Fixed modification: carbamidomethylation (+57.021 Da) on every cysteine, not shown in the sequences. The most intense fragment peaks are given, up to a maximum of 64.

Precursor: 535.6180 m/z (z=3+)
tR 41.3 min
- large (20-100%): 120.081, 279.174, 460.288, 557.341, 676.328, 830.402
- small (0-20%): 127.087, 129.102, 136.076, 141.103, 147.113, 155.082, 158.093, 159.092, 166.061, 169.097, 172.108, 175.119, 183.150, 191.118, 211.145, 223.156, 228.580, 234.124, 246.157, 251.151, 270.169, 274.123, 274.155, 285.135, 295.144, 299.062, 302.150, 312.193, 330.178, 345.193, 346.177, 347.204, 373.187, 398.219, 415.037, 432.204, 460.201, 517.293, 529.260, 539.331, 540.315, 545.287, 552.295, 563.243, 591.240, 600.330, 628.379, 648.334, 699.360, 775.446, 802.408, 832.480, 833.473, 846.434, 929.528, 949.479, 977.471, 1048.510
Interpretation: LHFFMPGFAPLTAR
How sure: very strong
Modifications: none
Monoisotopic mass: 1603.8333 Da
Precursor error: -0.7 ppm
Backbone bonds with an ion: 11 of 13
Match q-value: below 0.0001
Protein: Tubulin beta-3 chain (TUBB3, Q13509)
Protein positions: 263-276
Taxon: Homo sapiens
Observed mass: 1603.832 Da
Interpreted peaks: immonium F (120.08), y5 (557.34), y5^2+ (279.17), b5 (676.33), b7 (830.40), y4 (460.29), b3 (398.22), y6 (628.38), y3 (347.20), b2 (251.15), b4 (545.29), y1 (175.12), internal-PL-CO (183.15), internal-PG (155.08), a5 (648.33), b8 (977.47), y7 (775.45), internal-PL (211.15), y9 (929.53), y5-NH3 (540.32), internal-PGF (302.15), internal-HFFM (563.24), a4 (517.29), internal-AP-CO (141.10), y3-NH3 (330.18), internal-HF (285.14), a7 (802.41), a2 (223.16), y2 (246.16), internal-PLT (312.19), internal-PGFA (373.19), y5-H2O^2+ (270.17), internal-FF (295.14), internal-HFF (432.20), internal-AP (169.10), y1-NH3 (158.09), b9 (1048.51), a8 (949.48), y5-H2O (539.33), internal-PG-CO (127.09)

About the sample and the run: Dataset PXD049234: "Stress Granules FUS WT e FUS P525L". Sample organism: Homo sapiens. The sample: material: stress granule immunoprecipitate; genotype: FUS wild type; treatment: anti-GFP pull-down (GFP-G3BP1); stress: sodium arsenite 0.5 mM. Digest: trypsin. Fragmentation was carried out by HCD, with Orbitrap Exploris 480 as the instrument.